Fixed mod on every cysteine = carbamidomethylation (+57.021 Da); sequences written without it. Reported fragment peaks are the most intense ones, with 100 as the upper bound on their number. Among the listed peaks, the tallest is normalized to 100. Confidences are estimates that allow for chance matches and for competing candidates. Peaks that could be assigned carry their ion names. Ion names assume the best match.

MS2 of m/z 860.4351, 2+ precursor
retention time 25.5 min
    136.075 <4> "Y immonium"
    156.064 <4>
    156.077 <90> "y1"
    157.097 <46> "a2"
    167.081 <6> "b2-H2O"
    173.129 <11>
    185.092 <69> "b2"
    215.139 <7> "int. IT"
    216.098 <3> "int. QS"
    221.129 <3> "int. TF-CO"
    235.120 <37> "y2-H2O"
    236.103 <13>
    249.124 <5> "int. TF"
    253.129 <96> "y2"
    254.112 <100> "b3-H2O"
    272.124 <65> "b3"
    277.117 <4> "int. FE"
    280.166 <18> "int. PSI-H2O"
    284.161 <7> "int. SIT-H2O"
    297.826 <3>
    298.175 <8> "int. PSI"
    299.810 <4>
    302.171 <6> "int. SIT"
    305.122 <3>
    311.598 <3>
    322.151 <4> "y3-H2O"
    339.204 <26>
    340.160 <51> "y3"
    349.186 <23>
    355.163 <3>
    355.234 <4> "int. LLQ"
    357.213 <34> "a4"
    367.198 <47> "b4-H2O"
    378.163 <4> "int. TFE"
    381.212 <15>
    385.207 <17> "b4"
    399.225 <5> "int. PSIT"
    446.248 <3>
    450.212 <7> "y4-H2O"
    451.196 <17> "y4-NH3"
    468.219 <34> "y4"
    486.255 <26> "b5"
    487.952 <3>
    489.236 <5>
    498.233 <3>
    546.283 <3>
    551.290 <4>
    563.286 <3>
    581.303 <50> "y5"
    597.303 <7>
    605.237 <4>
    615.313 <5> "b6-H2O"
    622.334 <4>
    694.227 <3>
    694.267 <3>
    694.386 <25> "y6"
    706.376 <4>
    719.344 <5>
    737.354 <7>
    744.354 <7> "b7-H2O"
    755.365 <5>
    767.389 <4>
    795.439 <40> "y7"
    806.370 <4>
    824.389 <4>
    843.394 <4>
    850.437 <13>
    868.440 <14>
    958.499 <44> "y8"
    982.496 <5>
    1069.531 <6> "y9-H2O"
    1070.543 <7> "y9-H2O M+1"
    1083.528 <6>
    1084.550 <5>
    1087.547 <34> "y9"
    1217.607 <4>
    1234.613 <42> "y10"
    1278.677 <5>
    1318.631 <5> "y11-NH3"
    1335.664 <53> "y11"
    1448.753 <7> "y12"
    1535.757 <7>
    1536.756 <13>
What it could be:
1) SPSITFEYTLLQSPH (0.99)
Mods: none; Chemical formula: C79H118N18O25; Error: +2.4 ppm; Explained intensity: 82%; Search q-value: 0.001; Source protein: ADAMTS-like protein 2 (Adamtsl2, Q7TSK7); Residues: 321-335; Peptide ends: one end was not made by the enzyme

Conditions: The sample originates from Mus musculus. Experimental condition: strain: HEK293T (expression host); material: purified recombinant ADAMTSL2-Myc-6xHis protein. Digestion protease: trypsin. Mass spectrometer: Q Exactive. Fragmentation method: HCD.